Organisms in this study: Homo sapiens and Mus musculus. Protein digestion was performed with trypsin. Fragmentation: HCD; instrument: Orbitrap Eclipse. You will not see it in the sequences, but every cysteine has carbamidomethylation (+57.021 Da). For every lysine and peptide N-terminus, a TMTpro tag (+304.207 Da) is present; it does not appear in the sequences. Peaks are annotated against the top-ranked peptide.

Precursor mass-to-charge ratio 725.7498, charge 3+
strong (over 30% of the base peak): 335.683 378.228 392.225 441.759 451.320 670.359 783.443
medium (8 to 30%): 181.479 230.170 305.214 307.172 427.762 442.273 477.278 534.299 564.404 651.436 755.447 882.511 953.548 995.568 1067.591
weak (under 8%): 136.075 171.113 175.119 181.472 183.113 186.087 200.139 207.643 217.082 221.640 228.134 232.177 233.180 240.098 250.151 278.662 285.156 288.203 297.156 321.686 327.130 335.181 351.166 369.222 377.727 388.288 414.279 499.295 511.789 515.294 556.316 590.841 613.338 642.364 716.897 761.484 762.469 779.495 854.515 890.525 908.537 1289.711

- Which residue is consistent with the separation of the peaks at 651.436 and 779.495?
  The distance between the peaks is 128.059, which fits the residue mass of glutamine (Q), 128.059.

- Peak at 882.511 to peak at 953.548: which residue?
  The observed gap, 71.037, agrees with the residue mass of alanine (A), 71.037.

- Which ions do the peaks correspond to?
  {"y(1)": 451.320, "y(2)": 564.404, "y(3)": 651.436, "y(4)": 779.495, "y(5)": 908.537, "y(6)": 995.568, "b(1)": 442.273, "b(1)++": 221.640, "b(2)": 499.295, "b(2)++": 250.151, "b(3)": 556.316, "b(3)++": 278.662, "b(4)": 613.338, "b(4)++": 307.172, "b(5)": 670.359, "b(5)++": 335.683, "b(6)": 783.443, "b(6)++": 392.225, "b(7)": 882.511, "b(7)++": 441.759, "b(8)": 953.548, "b(8)++": 477.278, "b(9)": 1067.591, "b(9)++": 534.299, "b(10)++": 590.841, "y(4)-H2O": 761.484, "y(4)-NH3": 762.469, "y(5)-H2O": 890.525, "a(1)": 414.279, "a(5)": 642.364, "a(6)": 755.447, "a(7)": 854.515, "internal GI": 171.113, "internal AN": 186.087, "internal NL-CO": 200.139, "internal SE": 217.082, "internal NL": 228.134, "internal VAN": 285.156, "cleaved tag": 305.214}

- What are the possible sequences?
    HGGGGIVANLSEQSLK: near certain, 99%